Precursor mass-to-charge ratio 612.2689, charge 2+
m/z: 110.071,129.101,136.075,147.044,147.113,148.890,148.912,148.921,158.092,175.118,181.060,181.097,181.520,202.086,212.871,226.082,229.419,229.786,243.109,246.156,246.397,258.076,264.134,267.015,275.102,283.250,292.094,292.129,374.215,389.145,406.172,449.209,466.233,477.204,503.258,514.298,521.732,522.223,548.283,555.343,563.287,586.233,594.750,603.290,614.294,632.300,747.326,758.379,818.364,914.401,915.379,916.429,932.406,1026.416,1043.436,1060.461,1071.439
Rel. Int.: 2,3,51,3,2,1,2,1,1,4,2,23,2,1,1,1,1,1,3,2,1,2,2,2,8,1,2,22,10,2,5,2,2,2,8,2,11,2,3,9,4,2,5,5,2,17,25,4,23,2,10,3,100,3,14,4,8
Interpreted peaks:
175.118 y1
246.156 y2
374.215 y4
503.258 y5
632.300 y6
747.326 y7
818.364 y8
932.406 y9
1060.461 y10
292.129 b2
406.172 b3
477.204 b4
158.092 y1-NH3
614.294 y6-H2O
914.401 y9-H2O
915.379 y9-NH3
1043.436 y10-NH3
521.732 y10-H2O 2+
522.223 y10-NH3 2+
275.102 b2-NH3
389.145 b3-NH3
264.134 a2
243.109 int(QN)
136.075 immonium Y
Best candidate: YQNADEEGAAR
Certainty: high, 99%
Competing matches: n/a
Elemental formula: C49H74N16O21 | Matched intensity: 76% | Bond coverage: 9 of 10 | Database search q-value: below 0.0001 | Taxon: Toxoplasma gondii | Stretches of unproven order: G8-A9

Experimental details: This one is from Toxoplasma gondii ME49. Recorded for this sample: strain: ME49; extract: in-gel tryptic digest. Digestion protease: trypsin. Mass spectrometer used: Orbitrap Eclipse.